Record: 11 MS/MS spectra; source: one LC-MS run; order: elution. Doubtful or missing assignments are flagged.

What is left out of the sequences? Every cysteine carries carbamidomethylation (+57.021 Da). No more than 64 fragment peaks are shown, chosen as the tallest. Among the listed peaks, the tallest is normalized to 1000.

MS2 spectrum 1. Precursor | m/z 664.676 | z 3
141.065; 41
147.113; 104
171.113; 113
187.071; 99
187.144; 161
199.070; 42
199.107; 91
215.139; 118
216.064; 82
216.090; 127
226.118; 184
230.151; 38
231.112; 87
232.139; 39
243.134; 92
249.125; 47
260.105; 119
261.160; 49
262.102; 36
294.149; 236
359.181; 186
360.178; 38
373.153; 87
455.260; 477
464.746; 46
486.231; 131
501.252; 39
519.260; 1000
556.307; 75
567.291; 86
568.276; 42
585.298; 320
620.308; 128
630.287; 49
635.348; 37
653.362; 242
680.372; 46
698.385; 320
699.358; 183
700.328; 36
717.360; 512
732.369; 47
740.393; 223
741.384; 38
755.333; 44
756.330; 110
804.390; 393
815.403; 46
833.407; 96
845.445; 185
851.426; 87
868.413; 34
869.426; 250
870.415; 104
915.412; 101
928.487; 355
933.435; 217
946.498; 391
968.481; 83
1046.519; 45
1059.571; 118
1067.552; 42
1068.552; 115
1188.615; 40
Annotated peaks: y1+ (147.11); y2+ (294.15); y4+ (519.26); y5+ (620.31); y6+ (717.36); y6++ (359.18); y7+ (804.39); y8+ (933.44); y9+ (1046.52); b2+ (187.07); b5+ (486.23); b6+ (585.30); b7+ (698.39); b8+ (845.45); b9+ (946.50); b10+ (1059.57); b11+ (1188.62); y2-CH4SO+ (230.15); y4-CH4SO+ (455.26); y4-H2O+ (501.25); y5-CH4SO+ (556.31); y6-CH4SO+ (653.36); y6-H2O+ (699.36); y6-NH3+ (700.33); y7-CH4SO+ (740.39); y8-H2O+ (915.41); b6-H2O+ (567.29); b6-NH3+ (568.28); b7-H2O+ (680.37); b9-H2O+ (928.49); b9-H2O++ (464.75); internal PT-CO (171.11); internal TL-CO (187.14); internal PT (199.11); internal TL (215.14); internal PQ (226.12); internal FT-H2O (231.11); internal LE (243.13); internal FT (249.13); internal IF (261.16); internal PQM(ox) (373.15)
Top candidate: ADGNKVIFTLESPTPQM(ox)K 99%
Calculated mass: 1991.0034 Da; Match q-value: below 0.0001; Residues whose order the peaks leave open: A1-D2, G3-K5, P15-Q16

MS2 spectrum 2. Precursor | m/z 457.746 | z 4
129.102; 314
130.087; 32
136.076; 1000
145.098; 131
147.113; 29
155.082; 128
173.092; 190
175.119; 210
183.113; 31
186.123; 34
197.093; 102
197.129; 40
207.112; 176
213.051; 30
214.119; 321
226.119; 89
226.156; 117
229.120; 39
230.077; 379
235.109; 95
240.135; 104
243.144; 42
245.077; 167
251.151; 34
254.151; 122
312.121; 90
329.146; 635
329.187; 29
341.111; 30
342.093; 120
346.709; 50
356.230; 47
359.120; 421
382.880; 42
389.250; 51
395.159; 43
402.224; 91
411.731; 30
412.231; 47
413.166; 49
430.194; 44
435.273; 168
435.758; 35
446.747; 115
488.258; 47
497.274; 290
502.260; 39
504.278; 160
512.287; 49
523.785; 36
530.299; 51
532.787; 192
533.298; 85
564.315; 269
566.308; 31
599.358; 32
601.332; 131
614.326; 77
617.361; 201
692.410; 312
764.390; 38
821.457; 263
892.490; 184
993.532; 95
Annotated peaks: y1+ (175.12); y3+ (435.27); y4+ (564.32); y5+ (692.41); y5++ (346.71); y6+ (821.46); y7+ (892.49); y7++ (446.75); y8+ (993.53); y8++ (497.27); y9++ (532.79); y10++ (614.33); b2+ (243.14); b3+ (356.23); b5+ (530.30); b6+ (601.33); b7+ (764.39); y6-H2O++ (402.22); y8-H2O++ (488.26); y9-H2O++ (523.79); b2-NH3+ (226.12); b5-H2O+ (512.29); internal AT-CO (145.10); internal AT-H2O (155.08); internal AT (173.09); internal AY-CO (207.11); internal AY (235.11); imm Y (136.08)
Top candidate: NKLSSAYATAEKEFLR 99%
Calculated mass: 1826.9527 Da; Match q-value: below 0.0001; Residues whose order the peaks leave open: N1-K2, F14-L15

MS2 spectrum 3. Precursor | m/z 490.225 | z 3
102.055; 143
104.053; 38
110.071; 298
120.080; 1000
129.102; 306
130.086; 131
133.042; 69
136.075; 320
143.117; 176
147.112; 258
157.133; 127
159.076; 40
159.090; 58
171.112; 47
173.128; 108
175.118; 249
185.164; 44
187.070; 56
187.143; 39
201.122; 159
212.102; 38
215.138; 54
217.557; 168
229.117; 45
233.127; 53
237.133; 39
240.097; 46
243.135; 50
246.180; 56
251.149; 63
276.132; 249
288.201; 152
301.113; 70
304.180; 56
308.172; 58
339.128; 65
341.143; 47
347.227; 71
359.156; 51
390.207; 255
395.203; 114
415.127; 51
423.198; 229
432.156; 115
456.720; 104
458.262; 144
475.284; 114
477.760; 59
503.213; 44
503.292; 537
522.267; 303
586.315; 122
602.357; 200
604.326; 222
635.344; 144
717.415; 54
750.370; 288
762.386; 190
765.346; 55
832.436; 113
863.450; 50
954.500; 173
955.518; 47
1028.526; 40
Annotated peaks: y1+ (175.12); y3+ (390.21); y4+ (503.29); y5+ (602.36); y6+ (762.39); b3+ (301.11); b4+ (432.16); b4-NH3+ (415.13); imm M (104.05); imm F (120.08); imm C(cam) (133.04)
Top candidate: QGDMFQCVLSQR 99%
Calculated mass: 1467.6599 Da; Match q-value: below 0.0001; Residues whose order the peaks leave open: Q1-D3, F5-Q6, S10-Q11

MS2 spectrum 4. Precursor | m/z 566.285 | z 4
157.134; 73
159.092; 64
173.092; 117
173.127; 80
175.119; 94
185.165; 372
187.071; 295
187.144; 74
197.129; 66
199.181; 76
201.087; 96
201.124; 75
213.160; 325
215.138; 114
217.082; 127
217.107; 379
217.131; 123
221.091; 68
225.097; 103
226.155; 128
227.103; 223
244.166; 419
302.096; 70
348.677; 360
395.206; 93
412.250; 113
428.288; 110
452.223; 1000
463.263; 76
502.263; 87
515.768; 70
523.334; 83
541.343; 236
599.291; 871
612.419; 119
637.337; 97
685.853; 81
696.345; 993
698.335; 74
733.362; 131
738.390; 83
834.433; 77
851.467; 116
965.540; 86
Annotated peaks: y1+ (175.12); y3+ (395.21); y4+ (452.22); y5+ (599.29); y6+ (696.35); y6++ (348.68); b2+ (225.10); b6+ (637.34); b7+ (738.39); b8+ (851.47); b8-NH3+ (834.43); internal AT (173.09); internal AD (187.07); internal TI-CO (187.14); internal TI-H2O (197.13); internal AE (201.09); internal TI (215.14); internal GY (221.09); internal ADD (302.10)
Top candidate: SHKNVATILTAEADDPFGYGR 90%
Calculated mass: 2261.1077 Da; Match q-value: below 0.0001; Residues whose order the peaks leave open: S1-H2, K3-A6, L9-D15, Y19-G20

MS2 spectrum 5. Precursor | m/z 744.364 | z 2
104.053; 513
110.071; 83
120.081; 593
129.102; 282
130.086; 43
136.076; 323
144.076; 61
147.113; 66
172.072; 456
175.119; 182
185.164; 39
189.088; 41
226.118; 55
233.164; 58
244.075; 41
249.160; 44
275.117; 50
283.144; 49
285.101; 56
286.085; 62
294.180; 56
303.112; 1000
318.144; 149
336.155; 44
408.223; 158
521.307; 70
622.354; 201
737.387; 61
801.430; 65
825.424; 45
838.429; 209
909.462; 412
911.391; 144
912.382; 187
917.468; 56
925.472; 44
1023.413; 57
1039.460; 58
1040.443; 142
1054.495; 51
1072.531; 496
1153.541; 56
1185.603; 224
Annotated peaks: y1+ (147.11); y2+ (294.18); y3+ (408.22); y4+ (521.31); y5+ (622.35); y6+ (737.39); y7+ (838.43); y8+ (909.46); y9+ (1072.53); y10+ (1185.60); b2+ (172.07); b3+ (303.11); y1-H2O+ (129.10); y1-NH3+ (130.09); b3-H2O+ (285.10); b3-NH3+ (286.09); a2+ (144.08); a3+ (275.12); internal YAT-H2O (318.14); internal YAT (336.16); imm M (104.05); imm F (120.08); imm Y (136.08)
Top candidate: NGMIYATDTLNFK 99%
Calculated mass: 1486.7126 Da; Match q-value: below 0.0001; Residues whose order the peaks leave open: N1-G2

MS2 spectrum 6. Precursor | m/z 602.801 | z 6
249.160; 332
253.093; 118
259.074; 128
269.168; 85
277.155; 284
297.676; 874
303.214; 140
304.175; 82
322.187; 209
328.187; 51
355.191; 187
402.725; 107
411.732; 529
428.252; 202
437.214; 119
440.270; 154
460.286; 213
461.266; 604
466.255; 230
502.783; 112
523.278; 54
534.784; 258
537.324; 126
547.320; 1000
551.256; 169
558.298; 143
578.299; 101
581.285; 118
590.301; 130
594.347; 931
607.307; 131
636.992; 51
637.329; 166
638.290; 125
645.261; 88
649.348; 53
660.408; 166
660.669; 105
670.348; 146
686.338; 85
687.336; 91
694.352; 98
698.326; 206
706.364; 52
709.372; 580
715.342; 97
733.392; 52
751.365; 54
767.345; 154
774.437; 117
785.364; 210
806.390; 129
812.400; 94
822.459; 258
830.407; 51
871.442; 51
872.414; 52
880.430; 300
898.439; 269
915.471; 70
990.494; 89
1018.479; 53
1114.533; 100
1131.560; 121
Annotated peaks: y2+ (303.21); y3+ (440.27); y4+ (537.32); y4++ (269.17); y5+ (594.35); y5++ (297.68); y6+ (709.37); y6++ (355.19); y7+ (822.46); y7++ (411.73); y8++ (461.27); y9++ (534.78); b3+ (322.19); b4+ (437.21); b5+ (551.26); b6+ (698.33); b7+ (785.36); b8+ (898.44); b10++ (578.30); b17+++ (636.99); b18++ (990.49); b18+++ (660.67); y7-H2O++ (402.73); y9-CH4SO++ (502.78); y10-NH3++ (590.30); b3-H2O+ (304.18); b7-H2O+ (767.35); b8-H2O+ (880.43); internal HD (253.09); internal VLD (328.19); internal IKEG (428.25)
Top candidate: ALHDNFSIKEGLMTTIHAYTGDQM(ox)VLDGPHRK 65%; ALHDNFSIKEGLM(ox)TTIHAYTGDQMVLDGPHRK 30%
The peaks do not settle the modification site.

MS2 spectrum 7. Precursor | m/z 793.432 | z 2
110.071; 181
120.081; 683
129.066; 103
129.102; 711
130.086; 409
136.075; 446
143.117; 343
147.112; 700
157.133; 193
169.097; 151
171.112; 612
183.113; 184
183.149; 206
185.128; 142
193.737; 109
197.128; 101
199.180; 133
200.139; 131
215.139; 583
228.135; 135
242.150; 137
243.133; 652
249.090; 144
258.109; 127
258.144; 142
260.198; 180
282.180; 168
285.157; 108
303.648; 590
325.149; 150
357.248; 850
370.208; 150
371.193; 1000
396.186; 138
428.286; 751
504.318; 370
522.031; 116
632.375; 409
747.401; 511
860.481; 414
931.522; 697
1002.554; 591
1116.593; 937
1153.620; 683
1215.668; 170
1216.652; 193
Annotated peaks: y1+ (147.11); y2+ (260.20); y3+ (357.25); y4+ (504.32); y5+ (632.38); y6+ (747.40); y7+ (860.48); y8+ (931.52); y9+ (1002.55); y10+ (1116.59); y11+ (1215.67); b2+ (243.13); b3+ (371.19); y1-H2O+ (129.10); y1-NH3+ (130.09); a2+ (215.14); internal AL-CO (157.13); internal AL (185.13); internal QV-CO (200.14); internal QV (228.14); internal EQ (258.11); internal VNA (285.16); internal NAAL (370.21); imm F (120.08)
Top candidate: IEQVNAALDQFPLK 99%
Calculated mass: 1584.8512 Da; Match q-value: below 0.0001; Residues whose order the peaks leave open: I1-E2

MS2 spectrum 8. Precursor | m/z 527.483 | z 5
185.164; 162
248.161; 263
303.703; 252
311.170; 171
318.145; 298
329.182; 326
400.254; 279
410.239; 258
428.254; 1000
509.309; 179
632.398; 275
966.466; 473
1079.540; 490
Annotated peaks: y2+ (248.16); y6+ (632.40); b8+ (966.47); b9+ (1079.54); internal PGY (318.15)
Top candidate: FKNKDFDAIVIPGYYTETGLITK 60%; anything else 40%

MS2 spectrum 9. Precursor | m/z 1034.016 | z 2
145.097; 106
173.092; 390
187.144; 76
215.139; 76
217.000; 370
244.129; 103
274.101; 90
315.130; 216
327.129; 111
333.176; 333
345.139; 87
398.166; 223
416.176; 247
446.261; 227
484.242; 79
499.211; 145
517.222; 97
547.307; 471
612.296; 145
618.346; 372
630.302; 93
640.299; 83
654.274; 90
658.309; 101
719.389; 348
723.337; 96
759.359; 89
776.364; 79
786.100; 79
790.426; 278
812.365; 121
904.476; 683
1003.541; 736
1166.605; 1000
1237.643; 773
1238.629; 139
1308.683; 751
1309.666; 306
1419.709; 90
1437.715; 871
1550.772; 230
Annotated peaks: y3+ (333.18); y4+ (446.26); y5+ (547.31); y6+ (618.35); y7+ (719.39); y8+ (790.43); y9+ (904.48); y10+ (1003.54); y11+ (1166.61); y12+ (1237.64); y13+ (1308.68); y14+ (1437.72); b2+ (173.09); b3+ (244.13); b5+ (416.18); b6+ (517.22); b7+ (630.30); b8+ (759.36); y14-H2O+ (1419.71); b5-H2O+ (398.17); b6-H2O+ (499.21); b7-H2O+ (612.30); b9-H2O+ (812.37); a2+ (145.10); internal TL-CO (187.14); internal TL (215.14); internal GDT (274.10); internal AAGD (315.13); internal AGDT (345.14)
Top candidate: TAAGDTLEAAYVNATATIGEK 99%
Calculated mass: 2066.0168 Da; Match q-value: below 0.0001; Residues whose order the peaks leave open: T1-A2, G4-D5, G19-K21

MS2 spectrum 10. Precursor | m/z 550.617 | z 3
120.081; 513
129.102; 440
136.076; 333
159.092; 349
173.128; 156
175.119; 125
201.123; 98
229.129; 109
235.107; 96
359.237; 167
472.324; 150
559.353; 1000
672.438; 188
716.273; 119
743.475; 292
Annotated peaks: y1+ (175.12); y3+ (359.24); y4+ (472.32); y5+ (559.35); y6+ (672.44); y7+ (743.48); y2-NH3+ (229.13); internal LS-CO (173.13); internal LS (201.12); internal SF (235.11); imm F (120.08)
Top candidate: EGLSFDEEALSLIAR 90%
Calculated mass: 1648.8308 Da; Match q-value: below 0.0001; Residues whose order the peaks leave open: E1-E8, I13-A14

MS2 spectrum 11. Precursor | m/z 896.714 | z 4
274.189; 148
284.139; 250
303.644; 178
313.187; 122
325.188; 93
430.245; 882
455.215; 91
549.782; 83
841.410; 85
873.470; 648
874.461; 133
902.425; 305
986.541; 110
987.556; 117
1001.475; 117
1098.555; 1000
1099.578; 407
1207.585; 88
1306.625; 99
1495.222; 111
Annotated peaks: y3+ (430.25); y7+ (873.47); y8+ (986.54); internal LAQ (313.19); internal PEID (455.22)
Top candidate: ALAQLTPEIDAFYQKHWDEDILLGCILPWK 60%; anything else 40%

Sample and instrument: The specimen is from Streptococcus mutans serotype C. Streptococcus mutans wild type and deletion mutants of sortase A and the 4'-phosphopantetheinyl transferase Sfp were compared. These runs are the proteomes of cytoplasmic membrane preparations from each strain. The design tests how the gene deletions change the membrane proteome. Recorded for this sample: material: cytoplasmic membrane; medium: Terleckyj defined medium; genotype: srtA deletion. For digestion, trypsin was used. Instrument for these spectra: Q Exactive HF.